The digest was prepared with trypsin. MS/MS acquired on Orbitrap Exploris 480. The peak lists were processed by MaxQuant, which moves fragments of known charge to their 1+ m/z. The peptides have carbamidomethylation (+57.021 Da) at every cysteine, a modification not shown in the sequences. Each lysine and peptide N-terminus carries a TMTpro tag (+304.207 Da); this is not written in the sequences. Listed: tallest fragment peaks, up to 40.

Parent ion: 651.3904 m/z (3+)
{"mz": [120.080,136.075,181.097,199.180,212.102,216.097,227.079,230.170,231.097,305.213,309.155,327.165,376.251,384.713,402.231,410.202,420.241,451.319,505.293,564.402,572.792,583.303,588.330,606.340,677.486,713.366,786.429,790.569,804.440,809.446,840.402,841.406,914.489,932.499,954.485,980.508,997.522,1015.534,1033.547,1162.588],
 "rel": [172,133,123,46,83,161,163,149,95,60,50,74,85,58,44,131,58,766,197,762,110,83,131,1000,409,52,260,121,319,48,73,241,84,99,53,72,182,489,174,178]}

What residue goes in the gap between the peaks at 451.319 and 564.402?
It works out to 113.083, which fits leucine or isoleucine (L/I) (residue mass 113.084).

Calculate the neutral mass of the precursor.
1951.149 Da, obtained as 3 × (m/z − 1.00728).

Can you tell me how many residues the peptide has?
The peptide has 12 residues.

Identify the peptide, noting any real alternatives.
AETPTQTEIIIK (prob. 99%)

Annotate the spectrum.
451.319 -> y1 +K; 564.402 -> y2 +I; 677.486 -> y3 +I; 790.569 -> y4 +I; 376.251 -> b1 +A; 505.293 -> b2 +E; 606.340 -> b3 +T; 804.440 -> b5 +PT; 932.499 -> b6 +Q; 1033.547 -> b7 +T; 1162.588 -> b8 +E; 588.330 -> b3-18; 786.429 -> b5-18; 914.489 -> b6-18; 1015.534 -> b7-18; 231.097 -> ET internal; 309.155 -> PTQ-18 internal; 327.165 -> PTQ internal; 305.213 -> intact tag

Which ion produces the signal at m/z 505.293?
m/z 505.293: b2, the first 2 residues (AE), charge 1+.